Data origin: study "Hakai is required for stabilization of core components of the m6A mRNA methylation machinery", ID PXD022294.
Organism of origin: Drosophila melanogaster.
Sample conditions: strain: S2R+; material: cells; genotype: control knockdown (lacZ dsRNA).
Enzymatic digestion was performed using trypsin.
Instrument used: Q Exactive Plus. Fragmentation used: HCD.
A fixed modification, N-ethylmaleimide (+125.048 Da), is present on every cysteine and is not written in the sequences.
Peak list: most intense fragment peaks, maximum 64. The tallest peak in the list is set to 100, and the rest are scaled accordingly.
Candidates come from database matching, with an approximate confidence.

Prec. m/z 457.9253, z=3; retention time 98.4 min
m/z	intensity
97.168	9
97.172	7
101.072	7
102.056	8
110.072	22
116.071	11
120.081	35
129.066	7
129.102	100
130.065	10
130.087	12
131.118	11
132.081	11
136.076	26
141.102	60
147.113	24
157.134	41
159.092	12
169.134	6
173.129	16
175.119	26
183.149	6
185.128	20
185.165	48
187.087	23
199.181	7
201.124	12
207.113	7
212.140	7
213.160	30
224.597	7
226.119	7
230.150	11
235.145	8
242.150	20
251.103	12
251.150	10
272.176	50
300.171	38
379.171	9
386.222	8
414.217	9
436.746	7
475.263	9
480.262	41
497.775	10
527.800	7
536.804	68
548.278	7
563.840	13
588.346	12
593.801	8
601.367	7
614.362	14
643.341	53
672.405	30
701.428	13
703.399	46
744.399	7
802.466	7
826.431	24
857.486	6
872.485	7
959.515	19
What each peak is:
* 101.072 = imm(Q)
* 129.102 = y1-H2O
* 130.087 = y1-NH3
* 147.113 = y1
* 159.092 = imm(W)
* 272.176 = a2
* 300.171 = b2
* 386.222 = y7(2+)
* 436.746 = y8(2+)
* 480.262 = y9(2+)
* 527.800 = y10-H2O(2+)
* 536.804 = y10(2+)
* 643.341 = y6
* 872.485 = y8
* 959.515 = y9
Interpretation: LWISTKPQVGDK
Estimated confidence: 99%
Formula: C63H102N16O18 | Monoisotopic mass: 1370.7558 Da | Mass error: -1.3 ppm | Share of listed intensity explained: 37% | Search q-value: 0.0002 | Order not shown by the fragments: L1-W2, P7-D11